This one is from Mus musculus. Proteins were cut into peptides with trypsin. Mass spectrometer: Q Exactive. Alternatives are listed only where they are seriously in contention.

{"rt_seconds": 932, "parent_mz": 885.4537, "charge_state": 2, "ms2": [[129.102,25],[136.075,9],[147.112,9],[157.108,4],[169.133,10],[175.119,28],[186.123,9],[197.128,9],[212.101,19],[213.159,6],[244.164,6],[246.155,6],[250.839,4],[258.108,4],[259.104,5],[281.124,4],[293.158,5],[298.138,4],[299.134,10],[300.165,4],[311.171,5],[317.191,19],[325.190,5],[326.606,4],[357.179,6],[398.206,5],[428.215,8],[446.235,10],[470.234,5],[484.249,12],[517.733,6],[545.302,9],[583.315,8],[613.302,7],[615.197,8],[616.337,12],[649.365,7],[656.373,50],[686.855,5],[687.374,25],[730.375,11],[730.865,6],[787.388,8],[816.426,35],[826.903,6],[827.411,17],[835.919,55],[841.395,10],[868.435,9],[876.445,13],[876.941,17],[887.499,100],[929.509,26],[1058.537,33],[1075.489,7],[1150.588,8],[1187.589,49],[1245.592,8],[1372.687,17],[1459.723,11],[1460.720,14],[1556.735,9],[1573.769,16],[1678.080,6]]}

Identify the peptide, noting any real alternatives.
- VPNSGKEEIEAAVEAAR (confidence 99%)

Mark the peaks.
157.108: y1-H2O | 169.133: a2 | 175.119: y1 | 186.123: int(GK) | 197.128: b2 | 212.101: int(PN) | 246.155: y2 | 259.104: int(NSG) | 281.124: int(PNS-H2O) | 293.158: b3-H2O | 299.134: int(PNS) | 300.165: y3-NH3 | 311.171: b3 | 317.191: y3 | 398.206: b4 | 446.235: y4 | 484.249: int(PNSGK) | 545.302: y5 | 583.315: b6 | 613.302: b12²⁺ | 616.337: y6 | 686.855: y13²⁺ | 687.374: y7 | 730.375: y14²⁺ | 787.388: y15²⁺ | 816.426: y8 | 826.903: y16-H2O²⁺ | 827.411: y16-NH3²⁺ | 835.919: y16²⁺ | 841.395: b8 | 876.445: p-H2O²⁺ | 876.941: p-NH3²⁺ | 929.509: y9 | 1058.537: y10 | 1187.589: y11 | 1372.687: y13 | 1459.723: y14 | 1460.720: y14 isotope | 1556.735: y15-NH3 | 1573.769: y15

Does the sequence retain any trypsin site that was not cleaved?
Yes, 1; the enzyme did not cut after K6.

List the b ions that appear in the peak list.
b2, b3, b4, b6, b8 and b12.

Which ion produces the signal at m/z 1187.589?
The m/z 1187.589 peak is y11, meaning the last 11 residues (EEIEAAVEAAR), charge 1+.

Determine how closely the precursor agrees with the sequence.
From the calculated m/z, 885.4550, an error of -1.5 ppm follows.